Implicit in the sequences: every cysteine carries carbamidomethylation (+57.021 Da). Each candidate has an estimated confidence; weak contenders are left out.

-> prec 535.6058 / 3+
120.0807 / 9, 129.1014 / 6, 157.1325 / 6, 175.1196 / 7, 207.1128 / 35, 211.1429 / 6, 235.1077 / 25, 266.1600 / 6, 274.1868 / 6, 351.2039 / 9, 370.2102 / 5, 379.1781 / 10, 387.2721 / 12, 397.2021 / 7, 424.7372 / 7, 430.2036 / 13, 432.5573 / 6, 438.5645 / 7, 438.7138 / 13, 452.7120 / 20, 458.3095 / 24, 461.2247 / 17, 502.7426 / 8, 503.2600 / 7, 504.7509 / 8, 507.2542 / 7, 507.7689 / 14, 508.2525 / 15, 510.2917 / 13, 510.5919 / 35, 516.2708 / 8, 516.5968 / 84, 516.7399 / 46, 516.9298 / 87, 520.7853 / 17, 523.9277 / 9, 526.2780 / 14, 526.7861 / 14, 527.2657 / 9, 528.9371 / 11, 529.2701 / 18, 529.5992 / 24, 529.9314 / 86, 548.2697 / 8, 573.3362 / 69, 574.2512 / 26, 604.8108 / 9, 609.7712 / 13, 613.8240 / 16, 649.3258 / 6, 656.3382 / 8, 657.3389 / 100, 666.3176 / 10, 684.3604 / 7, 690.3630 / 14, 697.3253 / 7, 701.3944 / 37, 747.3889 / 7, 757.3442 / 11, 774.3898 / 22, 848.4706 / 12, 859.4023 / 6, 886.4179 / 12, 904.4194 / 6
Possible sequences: {"KHMLSCFQDALVR": "99%"}
Share of listed intensity explained: 43%
Bonds covered: 11 of 12
Labelled peaks: y_1 = 175.1196 | y_2 = 274.1868 | y_3 = 387.2721 | y_4 = 458.3095 | y_5 = 573.3362 | y_6 = 701.3944 | y_6++ = 351.2039 | y_7 = 848.4706 | y_7++ = 424.7372 | y_8++ = 504.7509 | y_9++ = 548.2697 | y_10++ = 604.8108 | b_2 = 266.1600 | b_3 = 397.2021 | b_4 = 510.2917 | b_6 = 757.3442 | b_6++ = 379.1781 | b_7 = 904.4194 | b_7++ = 452.7120 | b_8++ = 516.7399 | b_9++ = 574.2512 | b_10++ = 609.7712 | b_11++ = 666.3176 | y_6-NH3 = 684.3604 | b_7-H2O = 886.4179 | p-H2O+++ = 529.5992 | p-NH3+++ = 529.9314 | Imm-F = 120.0807

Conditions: Sample details: run type: standard. Frag. method: HCD. Source: synthetic peptides.